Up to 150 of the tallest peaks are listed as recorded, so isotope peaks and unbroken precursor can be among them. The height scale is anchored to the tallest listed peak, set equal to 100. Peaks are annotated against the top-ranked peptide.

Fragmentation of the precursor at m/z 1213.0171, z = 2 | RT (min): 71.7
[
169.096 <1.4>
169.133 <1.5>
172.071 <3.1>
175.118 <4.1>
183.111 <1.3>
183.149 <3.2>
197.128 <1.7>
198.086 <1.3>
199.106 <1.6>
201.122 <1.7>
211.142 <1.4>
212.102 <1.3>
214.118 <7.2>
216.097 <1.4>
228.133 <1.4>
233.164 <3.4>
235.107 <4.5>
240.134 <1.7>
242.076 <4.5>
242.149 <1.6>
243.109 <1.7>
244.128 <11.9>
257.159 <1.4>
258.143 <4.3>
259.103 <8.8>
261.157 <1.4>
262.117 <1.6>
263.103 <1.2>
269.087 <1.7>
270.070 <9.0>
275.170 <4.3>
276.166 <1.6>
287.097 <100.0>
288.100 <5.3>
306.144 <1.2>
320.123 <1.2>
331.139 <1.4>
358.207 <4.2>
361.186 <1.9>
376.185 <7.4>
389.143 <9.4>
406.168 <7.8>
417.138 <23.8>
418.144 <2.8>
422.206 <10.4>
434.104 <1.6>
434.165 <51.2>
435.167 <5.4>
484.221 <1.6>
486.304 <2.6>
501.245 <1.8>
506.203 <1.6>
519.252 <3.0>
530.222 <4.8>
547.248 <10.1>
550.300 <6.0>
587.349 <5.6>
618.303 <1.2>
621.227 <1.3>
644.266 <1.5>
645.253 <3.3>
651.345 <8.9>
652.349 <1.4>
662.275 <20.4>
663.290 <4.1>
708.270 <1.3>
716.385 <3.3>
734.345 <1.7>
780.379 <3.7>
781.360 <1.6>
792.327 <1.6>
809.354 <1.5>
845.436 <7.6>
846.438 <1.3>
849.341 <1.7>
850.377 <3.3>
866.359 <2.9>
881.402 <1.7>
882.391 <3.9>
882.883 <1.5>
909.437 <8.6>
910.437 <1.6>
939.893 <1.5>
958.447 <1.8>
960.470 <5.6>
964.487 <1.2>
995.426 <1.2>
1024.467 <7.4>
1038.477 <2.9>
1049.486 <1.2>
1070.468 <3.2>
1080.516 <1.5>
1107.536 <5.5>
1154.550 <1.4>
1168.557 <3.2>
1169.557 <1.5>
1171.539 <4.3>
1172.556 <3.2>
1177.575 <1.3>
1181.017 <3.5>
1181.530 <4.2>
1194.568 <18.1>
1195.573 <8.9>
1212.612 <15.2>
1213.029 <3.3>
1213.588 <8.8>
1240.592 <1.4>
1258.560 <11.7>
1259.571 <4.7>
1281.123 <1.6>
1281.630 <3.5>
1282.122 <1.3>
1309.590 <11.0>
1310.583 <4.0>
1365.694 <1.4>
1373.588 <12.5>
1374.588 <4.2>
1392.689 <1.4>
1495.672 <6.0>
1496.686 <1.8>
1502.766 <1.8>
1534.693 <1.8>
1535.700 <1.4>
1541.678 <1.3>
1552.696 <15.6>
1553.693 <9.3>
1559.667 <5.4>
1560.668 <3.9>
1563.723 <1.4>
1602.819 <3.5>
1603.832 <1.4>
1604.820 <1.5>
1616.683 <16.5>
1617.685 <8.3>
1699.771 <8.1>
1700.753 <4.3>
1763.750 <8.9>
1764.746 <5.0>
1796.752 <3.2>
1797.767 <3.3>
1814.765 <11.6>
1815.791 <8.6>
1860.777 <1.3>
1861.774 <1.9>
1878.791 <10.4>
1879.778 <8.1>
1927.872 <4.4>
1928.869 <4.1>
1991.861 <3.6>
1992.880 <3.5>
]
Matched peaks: y2 275.170, y3 422.206, y4 550.300, y5 651.345, y6 780.379, y7 909.437, y8 1024.467, y9 1171.539, y10 1258.560, y11 1373.588, y12 1559.667, y13 1616.683, y14 1763.750, y14++ 882.391, y15 1878.791, y15++ 939.893, y16 1991.861, b1 172.071, b2 287.097, b3 434.165, b4 547.248, b5 662.275, b6 809.354, b7 866.359, y2-H2O 257.159, y2-NH3 258.143, y3-CH4SO 358.207, y4-CH4SO 486.304, y5-CH4SO 587.349, y7-CH4SO 845.436, y11-CH4SO 1309.590, y12-CH4SO 1495.672, y14-CH4SO++ 850.377, y15-H2O 1860.777, y15-NH3 1861.774, y16-CH4SO 1927.872, b2-H2O 269.087, b2-NH3 270.070, b3-NH3 417.138, b4-NH3 530.222, b5-H2O 644.266, b5-NH3 645.253, b6-NH3 792.327, b7-NH3 849.341, a2 259.103, a3 406.168, a4 519.252, precursor-CH4SO++ 1181.017, int(FI-CO) 233.164, int(SF) 235.107, int(FI) 261.157, int(DF) 263.103, int(DFG) 320.123, int(DFI) 376.185, int(WDS) 389.143, int(DFGW) 506.203, b2 M+1 288.100, b3-NH3 M+1 418.144, b3 M+1 435.167, y5 M+1 652.349, y7-CH4SO M+1 846.438, y7 M+1 910.437, y10 M+1 1259.571, y11-CH4SO M+1 1310.583, y11 M+1 1374.588, y12-CH4SO M+1 1496.686, y12 M+1 1560.668, y13 M+1 1617.685, y14 M+1 1764.746, y16-CH4SO M+1 1928.869, y16 M+1 1992.880
Matches:
1. (cam)-NDFIDFGWDSFDEETKM(ox)QK: 45%
2. ND(cam)FIDFGWDSFDEETKM(ox)QK: 35%

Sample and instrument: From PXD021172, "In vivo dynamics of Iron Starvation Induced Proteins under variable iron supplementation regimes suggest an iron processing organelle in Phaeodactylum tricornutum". The sample was obtained from Phaeodactylum tricornutum. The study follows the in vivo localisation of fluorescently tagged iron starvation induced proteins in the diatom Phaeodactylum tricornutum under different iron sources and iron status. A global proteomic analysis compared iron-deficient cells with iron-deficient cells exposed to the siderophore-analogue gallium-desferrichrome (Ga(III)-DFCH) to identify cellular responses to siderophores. Conditions of this sample: material: cells. Proteolysis: trypsin. Acquisition instrument: Q Exactive Plus.